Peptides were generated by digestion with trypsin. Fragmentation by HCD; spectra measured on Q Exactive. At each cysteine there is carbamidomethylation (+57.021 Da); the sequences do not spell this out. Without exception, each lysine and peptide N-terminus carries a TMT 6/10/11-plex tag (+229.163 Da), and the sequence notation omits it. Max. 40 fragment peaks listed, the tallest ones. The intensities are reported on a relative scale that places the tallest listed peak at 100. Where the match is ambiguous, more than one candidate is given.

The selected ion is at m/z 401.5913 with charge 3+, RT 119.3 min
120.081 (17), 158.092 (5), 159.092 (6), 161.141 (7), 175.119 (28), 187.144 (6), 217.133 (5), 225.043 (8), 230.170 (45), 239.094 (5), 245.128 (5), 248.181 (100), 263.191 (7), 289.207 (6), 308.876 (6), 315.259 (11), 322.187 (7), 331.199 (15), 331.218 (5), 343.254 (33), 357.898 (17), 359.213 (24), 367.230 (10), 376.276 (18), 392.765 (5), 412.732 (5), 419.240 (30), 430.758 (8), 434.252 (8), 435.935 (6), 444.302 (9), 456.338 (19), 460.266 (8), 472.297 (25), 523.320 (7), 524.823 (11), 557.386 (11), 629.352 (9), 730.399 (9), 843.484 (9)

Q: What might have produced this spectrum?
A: ILTARPFR [0.99]

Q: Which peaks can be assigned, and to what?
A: 120.081 = F immonium, 158.092 = y_1-NH3, 175.119 = y_1, 230.170 = intact tag, 315.259 = a_1, 322.187 = y_2, 343.254 = b_1, 392.765 = b_5^2, 419.240 = y_3, 430.758 = y_7^2, 456.338 = b_2, 557.386 = b_3, 629.352 = y_5-NH3, 730.399 = y_6-NH3, 843.484 = y_7-NH3

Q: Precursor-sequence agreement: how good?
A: The deviation from the calculated m/z of 401.5905 is +1.9 ppm.

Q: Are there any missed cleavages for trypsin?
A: Zero.

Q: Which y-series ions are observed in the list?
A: y1, y2, y3 and y7.

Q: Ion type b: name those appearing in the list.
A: b1, b2, b3 and b5.